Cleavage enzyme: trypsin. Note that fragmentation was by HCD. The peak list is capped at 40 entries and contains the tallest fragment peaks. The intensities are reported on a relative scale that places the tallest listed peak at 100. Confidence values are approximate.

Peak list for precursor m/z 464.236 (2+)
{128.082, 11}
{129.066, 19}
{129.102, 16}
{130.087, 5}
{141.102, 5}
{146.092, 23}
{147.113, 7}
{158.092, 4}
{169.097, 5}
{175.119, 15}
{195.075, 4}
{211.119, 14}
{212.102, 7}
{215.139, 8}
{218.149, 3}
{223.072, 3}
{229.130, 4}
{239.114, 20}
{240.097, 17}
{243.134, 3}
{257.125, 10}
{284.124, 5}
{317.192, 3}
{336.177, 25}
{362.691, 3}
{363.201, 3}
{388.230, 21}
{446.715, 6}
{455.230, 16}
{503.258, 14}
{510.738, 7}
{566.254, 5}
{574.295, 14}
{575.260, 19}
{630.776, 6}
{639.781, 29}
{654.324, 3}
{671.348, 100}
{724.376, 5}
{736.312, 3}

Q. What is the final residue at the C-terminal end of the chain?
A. Arginine [R].

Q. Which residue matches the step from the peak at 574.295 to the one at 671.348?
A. Measured gap 97.053 versus residue mass 97.053: a match to proline (P).

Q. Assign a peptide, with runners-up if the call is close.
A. {"QQPADAAAR": "99%"}

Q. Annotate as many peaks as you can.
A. 175.119 -> y1+, 317.192 -> y3+, 388.230 -> y4+, 503.258 -> y5+, 574.295 -> y6+, 671.348 -> y7+, 336.177 -> y7++, 257.125 -> b2+, 158.092 -> y1-NH3+, 654.324 -> y7-NH3+, 239.114 -> b2-H2O+, 240.097 -> b2-NH3+, 229.130 -> a2+, 455.230 -> parent-H2O++, 141.102 -> internal PA-CO, 169.097 -> internal PA, 284.124 -> internal PAD

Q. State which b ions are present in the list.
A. b2.

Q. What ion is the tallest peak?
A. The m/z 671.348 peak is y7+, meaning the last 7 residues (PADAAAR), charge 1+.

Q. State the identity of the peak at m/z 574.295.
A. The peak at m/z 574.295 comes from y6+, that is, the last 6 residues (ADAAAR), charge 1+.

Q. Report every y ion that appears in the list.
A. y1, y3, y4, y5, y6 and y7.